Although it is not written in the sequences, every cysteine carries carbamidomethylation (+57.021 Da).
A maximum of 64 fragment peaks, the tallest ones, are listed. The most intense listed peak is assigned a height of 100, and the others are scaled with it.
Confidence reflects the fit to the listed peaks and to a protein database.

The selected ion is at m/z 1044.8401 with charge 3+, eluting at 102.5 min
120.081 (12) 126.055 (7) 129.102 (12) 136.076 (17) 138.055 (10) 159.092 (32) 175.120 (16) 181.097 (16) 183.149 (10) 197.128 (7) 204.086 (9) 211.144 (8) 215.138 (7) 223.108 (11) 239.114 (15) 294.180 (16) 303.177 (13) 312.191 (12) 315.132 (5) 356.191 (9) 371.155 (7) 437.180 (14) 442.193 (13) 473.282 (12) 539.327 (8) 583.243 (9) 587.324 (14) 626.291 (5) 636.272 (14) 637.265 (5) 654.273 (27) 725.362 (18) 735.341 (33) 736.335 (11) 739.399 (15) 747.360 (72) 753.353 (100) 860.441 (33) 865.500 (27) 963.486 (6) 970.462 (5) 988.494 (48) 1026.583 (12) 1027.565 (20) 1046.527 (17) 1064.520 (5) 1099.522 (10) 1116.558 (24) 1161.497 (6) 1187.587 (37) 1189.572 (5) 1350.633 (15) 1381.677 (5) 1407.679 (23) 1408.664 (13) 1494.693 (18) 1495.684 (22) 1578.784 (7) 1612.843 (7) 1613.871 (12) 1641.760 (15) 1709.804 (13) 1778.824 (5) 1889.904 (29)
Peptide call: THTQDAVPLTLGQEFSGYAQQICNGIQR
Conf.: near certain, 99%
Calculated monoisotopic mass: 3131.5094 Da | Backbone bonds with an ion: 19 of 27 | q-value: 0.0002 | Species: Apis mellifera
Peak labels: Imm-F at 120.081 | Imm-Y at 136.076 | y1 at 175.120 | internal PL-28 at 183.149 | internal VP at 197.128 | internal PL at 211.144 | internal LT at 215.138 | b2 at 239.114 | internal PLT-18 at 294.180 | y2 at 303.177 | internal PLT at 312.191 | y4 at 473.282 | b5 at 583.243 | y5 at 587.324 | a6 at 626.291 | b6-18 at 636.272 | b6-17 at 637.265 | b6 at 654.273 | b7-18 at 735.341 | b7-17 at 736.335 | y6 at 747.360 | b7 at 753.353 | y7 at 860.441 | b9 at 963.486 | y8 at 988.494 | b10-18 at 1046.527 | b10 at 1064.520 | y9-17 at 1099.522 | y9 at 1116.558 | y10 at 1187.587 | y11 at 1350.633 | y12 at 1407.679 | y13 at 1494.693 | y13 isotope at 1495.684 | y14 at 1641.760

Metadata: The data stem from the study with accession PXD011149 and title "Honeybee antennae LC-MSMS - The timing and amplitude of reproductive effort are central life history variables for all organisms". The sample originates from Apis mellifera. Digestion was done with trypsin. The instrument in this experiment was Q Exactive.